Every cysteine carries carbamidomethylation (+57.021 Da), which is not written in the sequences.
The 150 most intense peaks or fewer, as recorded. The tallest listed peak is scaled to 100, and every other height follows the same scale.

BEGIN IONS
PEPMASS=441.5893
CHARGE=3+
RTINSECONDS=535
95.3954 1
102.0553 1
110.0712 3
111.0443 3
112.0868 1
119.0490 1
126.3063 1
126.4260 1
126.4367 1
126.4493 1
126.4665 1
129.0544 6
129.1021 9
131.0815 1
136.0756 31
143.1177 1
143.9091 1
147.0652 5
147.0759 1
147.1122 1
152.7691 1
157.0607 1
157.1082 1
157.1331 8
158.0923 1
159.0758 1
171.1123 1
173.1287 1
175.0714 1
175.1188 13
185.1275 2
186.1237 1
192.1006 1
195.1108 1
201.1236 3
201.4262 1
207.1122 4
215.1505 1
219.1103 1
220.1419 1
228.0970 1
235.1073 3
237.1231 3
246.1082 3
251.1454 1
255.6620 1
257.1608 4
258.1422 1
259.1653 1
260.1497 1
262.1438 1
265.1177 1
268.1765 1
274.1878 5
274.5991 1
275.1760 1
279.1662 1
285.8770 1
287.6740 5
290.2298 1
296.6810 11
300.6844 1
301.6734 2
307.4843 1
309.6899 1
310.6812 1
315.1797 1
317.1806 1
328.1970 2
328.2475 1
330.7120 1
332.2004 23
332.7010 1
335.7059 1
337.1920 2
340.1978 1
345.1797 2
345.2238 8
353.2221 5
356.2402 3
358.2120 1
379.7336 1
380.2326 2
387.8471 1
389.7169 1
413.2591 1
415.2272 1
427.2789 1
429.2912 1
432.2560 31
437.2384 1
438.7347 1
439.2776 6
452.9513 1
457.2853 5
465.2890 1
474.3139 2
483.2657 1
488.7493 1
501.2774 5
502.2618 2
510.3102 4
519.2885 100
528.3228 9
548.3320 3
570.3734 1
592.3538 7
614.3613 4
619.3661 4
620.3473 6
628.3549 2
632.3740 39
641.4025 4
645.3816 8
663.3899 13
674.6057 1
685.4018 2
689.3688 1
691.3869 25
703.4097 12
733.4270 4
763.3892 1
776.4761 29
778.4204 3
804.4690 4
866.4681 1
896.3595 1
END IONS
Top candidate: RKATYALSSAVR (confident)
Modifications: none
Molecular formula: C57H99N19O17
Calculated monoisotopic mass: 1321.7466 Da
Error: -0.4 ppm
Share of listed intensity explained: 72%
Organism: Sordaria macrospora
Measured neutral mass: 1321.746 Da
Fragment assignments: 175.1188 (y1) | 274.1878 (y2) | 345.2238 (y3) | 432.2560 (y4) | 519.2885 (y5) | 260.1497 (y5 2+) | 632.3740 (y6) | 703.4097 (y7) | 866.4681 (y8) | 356.2402 (b3) | 457.2853 (b4) | 620.3473 (b5) | 310.6812 (b5 2+) | 691.3869 (b6) | 804.4690 (b7) | 157.1082 (y1-H2O) | 158.0923 (y1-NH3) | 257.1608 (y2-NH3) | 328.1970 (y3-NH3) | 415.2272 (y4-NH3) | 501.2774 (y5-H2O) | 502.2618 (y5-NH3) | 251.1454 (y5-H2O 2+) | 614.3613 (y6-H2O) | 685.4018 (y7-H2O) | 268.1765 (b2-NH3) | 439.2776 (b4-H2O) | 220.1419 (b4-H2O 2+) | 301.6734 (b5-H2O 2+) | 337.1920 (b6-H2O 2+) | 328.2475 (a3) | 429.2912 (a4) | 592.3538 (a5) | 663.3899 (a6) | 776.4761 (a7) | 131.0815 (internal SA-CO) | 143.1177 (internal AV-CO) | 147.0759 (internal SS-CO) | 157.0607 (internal SS-H2O) | 157.1331 (internal AL-CO) | 159.0758 (internal SA) | 171.1123 (internal AV) | 173.1287 (internal LS-CO) | 175.0714 (internal SS) | 185.1275 (internal AL) | 201.1236 (internal LS) | 207.1122 (internal YA-CO) | 228.0970 (internal SSA-H2O) | 235.1073 (internal YA) | 237.1231 (internal TY-CO) | 246.1082 (internal SSA) | 258.1422 (internal SAV) | 265.1177 (internal TY) | 112.0868 (Imm-R-NH3) | 136.0756 (Imm-Y)

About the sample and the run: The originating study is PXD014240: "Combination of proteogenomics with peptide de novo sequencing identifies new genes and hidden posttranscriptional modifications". The sample was prepared from Sordaria macrospora. Recorded for this sample: strain: R19027 (wild type); genotype: wild type; genome: PRJNA391581; material: mycelium; time: 7 days; medium: BMM liquid medium; method: trypsin digestion, pH 8. The digestion used trypsin.